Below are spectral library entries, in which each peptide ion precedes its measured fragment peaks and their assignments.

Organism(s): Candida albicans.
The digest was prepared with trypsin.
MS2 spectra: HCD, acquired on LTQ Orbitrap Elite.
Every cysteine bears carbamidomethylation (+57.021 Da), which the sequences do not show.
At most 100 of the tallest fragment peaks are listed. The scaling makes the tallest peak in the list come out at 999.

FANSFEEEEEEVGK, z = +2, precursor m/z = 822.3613
	101.072: 66
	102.056: 64 "imm. E"
	103.055: 37
	110.072: 60
	120.082: 999 "imm. F"
	129.103: 207 "y1-H2O"
	130.087: 76 "y1-NH3"
	136.077: 148
	143.119: 28
	147.114: 167 "y1"
	156.078: 26
	157.062: 44
	158.093: 28 "internal AN-CO"
	159.093: 75
	169.062: 24
	174.088: 57 "internal NS-CO"
	175.120: 48
	181.098: 28
	184.073: 39 "internal NS-H2O"
	186.088: 48 "internal AN"
	186.124: 54 "y2-H2O"
	187.109: 30 "y2-NH3"
	191.119: 307 "a2"
	197.130: 23
	201.125: 33 "internal EV-CO"
	202.083: 95 "internal NS"
	204.136: 260 "y2"
	207.114: 42 "internal SF-CO"
	209.104: 39
	212.104: 41
	213.162: 27
	216.099: 51
	219.114: 264 "b2"
	226.084: 41
	229.120: 23 "internal EV"
	235.110: 35 "internal SF"
	240.136: 26
	241.083: 57 "internal EE-H2O"
	244.094: 113
	249.125: 23 "internal FE-CO"
	255.111: 41 "internal ANS-H2O"
	259.094: 97 "internal EE"
	272.173: 55
	273.121: 43 "internal ANS"
	277.119: 37 "internal FE"
	283.142: 46
	302.115: 37
	303.205: 134 "y3"
	304.131: 25
	311.173: 24
	321.159: 42
	325.188: 28
	329.184: 25
	331.142: 34 "internal NSF-H2O"
	332.126: 26
	332.162: 52
	333.157: 106 "b3"
	333.194: 67
	349.153: 55 "internal NSF"
	352.116: 27
	357.176: 31
	370.128: 51 "internal EEE-H2O"
	375.169: 57
	388.138: 74 "internal EEE"
	392.194: 29 "a4"
	402.176: 44 "b4-H2O"
	406.166: 25 "internal FEE"
	414.237: 28 "y4-H2O"
	420.191: 39 "b4"
	432.250: 103 "y4"
	463.255: 24
	499.169: 45
	517.182: 49 "internal EEEE"
	522.237: 35
	561.293: 59 "y5"
	628.212: 30
	645.309: 27
	646.222: 35
	690.335: 78 "y6"
	745.298: 22
	761.413: 27
	819.379: 83 "y7"
	876.439: 53
	877.421: 27
	930.404: 32 "y8-H2O"
	948.424: 132 "y8"
	1007.479: 23
	1059.458: 50 "y9-H2O"
	1077.462: 169 "y9"
	1102.557: 27
	1188.606: 28
	1217.581: 33
	1224.536: 102 "y10"
	1289.621: 49
	1311.571: 97 "y11"
	1316.643: 40
	1349.633: 24
	1392.684: 37
	1425.615: 59 "y12"
	1426.581: 32
Reliability: confident